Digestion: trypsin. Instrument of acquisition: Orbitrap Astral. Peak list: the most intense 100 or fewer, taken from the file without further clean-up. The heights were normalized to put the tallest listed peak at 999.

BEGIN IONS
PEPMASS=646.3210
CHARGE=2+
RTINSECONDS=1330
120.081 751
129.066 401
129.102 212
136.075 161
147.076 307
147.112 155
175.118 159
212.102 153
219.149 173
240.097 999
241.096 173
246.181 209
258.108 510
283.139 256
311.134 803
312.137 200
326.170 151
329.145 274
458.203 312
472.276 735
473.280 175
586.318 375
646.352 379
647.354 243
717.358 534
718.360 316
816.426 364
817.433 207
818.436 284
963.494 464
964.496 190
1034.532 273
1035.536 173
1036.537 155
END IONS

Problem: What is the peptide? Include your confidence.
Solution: EQAFVMNPEVK
Confidence: 99%

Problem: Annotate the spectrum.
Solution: 147.112 y1; 246.181 y2; 472.276 y4; 586.318 y5; 717.358 y6; 816.426 y7; 963.494 y8; 1034.532 y9; 258.108 b2; 329.145 b3; 129.102 y1-18; 240.097 b2-18; 311.134 b3-18; 458.203 b4-18; 212.102 int(NP); 326.170 int(PEV); 120.081 imm F; 312.137 b3-18 isotope; 473.280 y4 isotope; 718.360 y6 isotope; 817.433 y7 isotope; 964.496 y8 isotope; 1035.536 y9 isotope; 1036.537 y9 2nd isotope

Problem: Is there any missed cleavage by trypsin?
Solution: No site was missed.

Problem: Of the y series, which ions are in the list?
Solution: y1, y2, y4, y5, y6, y7, y8 and y9.

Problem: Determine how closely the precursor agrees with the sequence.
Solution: Calculated m/z 646.3212 implies an error of -0.3 ppm.

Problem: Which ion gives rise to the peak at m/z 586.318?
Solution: The peak at m/z 586.318 is y5: the last 5 residues (NPEVK), charge 1+.